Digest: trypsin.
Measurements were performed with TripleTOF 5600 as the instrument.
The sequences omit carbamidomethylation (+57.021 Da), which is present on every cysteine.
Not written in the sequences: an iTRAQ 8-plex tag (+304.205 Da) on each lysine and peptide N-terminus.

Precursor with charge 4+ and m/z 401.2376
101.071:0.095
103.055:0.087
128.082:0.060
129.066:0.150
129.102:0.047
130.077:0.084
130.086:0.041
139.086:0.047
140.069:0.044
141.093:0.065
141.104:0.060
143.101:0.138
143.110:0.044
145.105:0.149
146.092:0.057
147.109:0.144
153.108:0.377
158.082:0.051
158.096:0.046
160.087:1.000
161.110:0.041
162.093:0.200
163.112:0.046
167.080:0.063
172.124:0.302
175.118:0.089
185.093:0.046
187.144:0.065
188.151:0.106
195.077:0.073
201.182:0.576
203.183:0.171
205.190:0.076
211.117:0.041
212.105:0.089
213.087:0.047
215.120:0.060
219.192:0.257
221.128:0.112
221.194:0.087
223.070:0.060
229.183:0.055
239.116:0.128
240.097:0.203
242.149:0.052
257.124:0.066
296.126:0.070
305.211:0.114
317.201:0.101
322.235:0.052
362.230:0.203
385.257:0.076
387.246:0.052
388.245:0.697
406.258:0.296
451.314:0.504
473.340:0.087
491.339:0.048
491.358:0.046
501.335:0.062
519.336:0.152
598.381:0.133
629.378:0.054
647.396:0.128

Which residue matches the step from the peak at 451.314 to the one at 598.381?
A difference of 147.067 is observed; it matches phenylalanine (F), residue mass 147.068.

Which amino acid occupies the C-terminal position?
That is lysine (K).

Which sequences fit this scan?
TLQQQTFK
Match confidence: confident
Lower-ranked matches: n/a

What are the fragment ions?
451.314 -> y_1; 598.381 -> y_2; 406.258 -> b_1; 519.336 -> b_2; 647.396 -> b_3; 501.335 -> b_2-H2O; 629.378 -> b_3-H2O; 491.339 -> a_2; 101.071 -> immonium Q; 305.211 -> cleaved tag

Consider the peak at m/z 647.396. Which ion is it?
What appears at m/z 647.396 is b_3, namely the first 3 residues (TLQ), charge 1+.

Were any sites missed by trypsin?
No.

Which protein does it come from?
UV excision repair protein RAD23 homolog A (Rad23a, P54726), residues 9 to 16; number of other genes with the same peptide: 1.